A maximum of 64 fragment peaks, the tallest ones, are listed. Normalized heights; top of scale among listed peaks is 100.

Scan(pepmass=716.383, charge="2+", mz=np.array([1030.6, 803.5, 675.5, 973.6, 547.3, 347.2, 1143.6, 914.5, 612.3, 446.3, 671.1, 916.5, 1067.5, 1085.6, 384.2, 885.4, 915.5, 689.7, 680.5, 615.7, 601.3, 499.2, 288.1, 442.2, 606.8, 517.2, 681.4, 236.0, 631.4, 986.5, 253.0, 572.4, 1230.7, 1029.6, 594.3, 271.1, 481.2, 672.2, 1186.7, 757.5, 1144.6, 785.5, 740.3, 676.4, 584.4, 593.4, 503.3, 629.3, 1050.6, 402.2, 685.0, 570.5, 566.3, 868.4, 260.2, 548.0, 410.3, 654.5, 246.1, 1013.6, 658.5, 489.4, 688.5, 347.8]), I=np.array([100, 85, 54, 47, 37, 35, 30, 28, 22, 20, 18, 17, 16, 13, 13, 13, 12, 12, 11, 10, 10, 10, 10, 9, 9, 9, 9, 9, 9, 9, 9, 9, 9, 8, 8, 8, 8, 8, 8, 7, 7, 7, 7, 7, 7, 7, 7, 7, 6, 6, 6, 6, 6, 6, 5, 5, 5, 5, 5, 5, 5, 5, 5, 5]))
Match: (cam)-GSSLGGLQQTVTAR
Confidence in the match: tentative
Other possibilities: none found
Explained peaks:
y2	246.1
y3	347.2
y4	446.3
y5	547.3
y6	675.5
y7	803.5
y8	916.5
y9	973.6
y10	1030.6
y11	1143.6
y11^2	572.4
y12	1230.7
b4	402.2
b7	629.3
b8	757.5
b9	885.4
b10	986.5
b11	1085.6
b12	1186.7
y6-NH3	658.5
y7-H2O	785.5
y10-NH3	1013.6
b3-H2O	271.1
b4-H2O	384.2
b5-NH3	442.2
b6-NH3	499.2
b8-NH3	740.3
b9-NH3	868.4
b11-H2O	1067.5
a7	601.3
y6 M+1	676.4
y11 M+1	1144.6

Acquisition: Species listed for the study: Mus musculus and Rattus norvegicus. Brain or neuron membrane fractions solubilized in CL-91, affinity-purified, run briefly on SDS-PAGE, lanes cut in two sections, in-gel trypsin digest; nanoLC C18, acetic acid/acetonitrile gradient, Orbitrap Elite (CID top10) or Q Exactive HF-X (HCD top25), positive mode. Experimental condition: material: brain membrane fraction; treatment: affinity purification with anti-NRX1-3; method: Orbitrap Elite, CID top10. Peptides were produced with trypsin as the protease. MS2 resolution: low (0.5 m/z tolerance).